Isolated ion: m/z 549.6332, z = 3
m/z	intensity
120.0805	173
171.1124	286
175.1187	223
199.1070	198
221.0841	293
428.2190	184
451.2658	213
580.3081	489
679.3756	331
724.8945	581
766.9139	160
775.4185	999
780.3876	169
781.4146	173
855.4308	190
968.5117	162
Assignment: PTNDRLSALVEIYR (very high)
Modified residues: none; Share of listed intensity explained: 80%; Bonds covered: 7 of 13; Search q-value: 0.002; Specificity: one end was not made by the enzyme; Order not shown by the fragments: N3-A8, I12-Y13
Matched peaks:
120.0805	173	?
171.1124	286	a2
175.1187	223	y1
199.1070	198	b2
221.0841	293	?
428.2190	184	b8++
451.2658	213	y3
580.3081	489	y4
679.3756	331	y5
724.8945	581	y12++
766.9139	160	?
775.4185	999	y13++
780.3876	169	?
781.4146	173	?
855.4308	190	b8
968.5117	162	b9

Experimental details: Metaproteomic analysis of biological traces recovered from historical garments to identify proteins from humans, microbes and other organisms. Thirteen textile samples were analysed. The sample: material: biological traces on historical clothing; extract: SDS-PAGE single band, trypsin digest. Digestion protease: trypsin. Spectra from Orbitrap Astral.